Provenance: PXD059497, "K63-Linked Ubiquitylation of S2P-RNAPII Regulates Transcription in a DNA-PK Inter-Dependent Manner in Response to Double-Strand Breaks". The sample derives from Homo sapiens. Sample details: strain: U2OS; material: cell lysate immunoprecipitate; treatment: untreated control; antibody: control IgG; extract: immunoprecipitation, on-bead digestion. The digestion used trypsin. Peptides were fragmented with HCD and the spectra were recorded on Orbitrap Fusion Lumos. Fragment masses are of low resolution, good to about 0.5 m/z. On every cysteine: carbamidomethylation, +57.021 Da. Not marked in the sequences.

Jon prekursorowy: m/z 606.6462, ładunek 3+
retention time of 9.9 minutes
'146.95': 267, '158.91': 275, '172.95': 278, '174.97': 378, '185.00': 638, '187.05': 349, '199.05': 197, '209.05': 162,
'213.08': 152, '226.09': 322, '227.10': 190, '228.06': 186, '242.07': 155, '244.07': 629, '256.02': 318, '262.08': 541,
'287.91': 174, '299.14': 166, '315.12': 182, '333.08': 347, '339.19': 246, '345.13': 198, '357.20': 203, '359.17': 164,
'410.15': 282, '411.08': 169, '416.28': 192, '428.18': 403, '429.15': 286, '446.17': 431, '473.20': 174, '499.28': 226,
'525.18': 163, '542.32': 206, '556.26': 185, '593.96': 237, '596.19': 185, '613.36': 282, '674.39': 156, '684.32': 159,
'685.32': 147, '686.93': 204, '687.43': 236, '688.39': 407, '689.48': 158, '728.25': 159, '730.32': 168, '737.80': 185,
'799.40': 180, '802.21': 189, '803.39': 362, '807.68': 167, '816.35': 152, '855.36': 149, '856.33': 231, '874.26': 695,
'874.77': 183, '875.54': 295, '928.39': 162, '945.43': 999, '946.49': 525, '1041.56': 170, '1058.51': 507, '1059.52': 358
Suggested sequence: AN(deam)GTTADKIAADNKLADK
Match confidence: 98%
Runners-up: none
Monoisotopic mass: 1816.9167 Da
Matched intensity: 51%
Protein's organism: Staphylococcus aureus
Assigned peaks:
146.95 → y1
187.05 → b2
244.07 → b3
262.08 → y2
315.12 → y3-18
333.08 → y3
345.13 → b4
446.17 → y4 or b5
473.20 → y9(2+) or b10(2+)
499.28 → b11-18(2+) or b6-18
556.26 → y5-18
593.96 → y11(2+)
686.93 → y13(2+) or b14(2+)
688.39 → y6
689.48 → y6 isotope
737.80 → y14(2+)
803.39 → y7
816.35 → y16(2+)
855.36 → b9-18
856.33 → b9-17 or y8-18
874.26 → y8 or y17(2+)
928.39 → y9-17
945.43 → y9
946.49 → y9 isotope
1058.51 → y10
1059.52 → y10 isotope